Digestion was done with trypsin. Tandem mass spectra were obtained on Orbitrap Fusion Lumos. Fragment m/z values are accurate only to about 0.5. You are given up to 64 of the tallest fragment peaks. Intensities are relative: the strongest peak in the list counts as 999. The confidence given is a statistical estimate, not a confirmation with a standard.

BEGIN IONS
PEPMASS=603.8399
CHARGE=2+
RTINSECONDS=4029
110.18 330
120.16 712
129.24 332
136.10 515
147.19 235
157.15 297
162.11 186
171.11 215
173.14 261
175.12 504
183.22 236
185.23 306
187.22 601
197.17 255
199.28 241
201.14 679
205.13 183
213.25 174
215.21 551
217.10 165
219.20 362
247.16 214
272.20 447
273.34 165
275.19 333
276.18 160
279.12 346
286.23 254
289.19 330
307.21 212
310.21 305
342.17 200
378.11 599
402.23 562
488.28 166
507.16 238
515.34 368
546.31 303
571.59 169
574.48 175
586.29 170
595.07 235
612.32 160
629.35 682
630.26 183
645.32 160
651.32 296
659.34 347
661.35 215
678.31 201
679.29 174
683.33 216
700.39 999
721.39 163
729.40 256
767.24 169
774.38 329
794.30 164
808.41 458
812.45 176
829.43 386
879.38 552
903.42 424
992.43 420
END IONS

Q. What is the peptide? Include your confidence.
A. ITLAFDSQLAK
Conf.: firm, 99%

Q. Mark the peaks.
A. 147.19 -> y1; 546.31 -> y5; 808.41 -> y7; 879.38 -> y8; 992.43 -> y9; 215.21 -> b2; 197.17 -> b2-H2O; 310.21 -> b3-H2O; 187.22 -> a2; 661.35 -> y6 or b6; 595.07 -> precursor-H2O²⁺; 120.16 -> immonium F

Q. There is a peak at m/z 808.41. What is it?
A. The peak at m/z 808.41 belongs to y7, i.e. the last 7 residues (FDSQLAK), charge 1+.

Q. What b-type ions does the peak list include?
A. b2.

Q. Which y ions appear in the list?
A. y1, y5, y7, y8 and y9.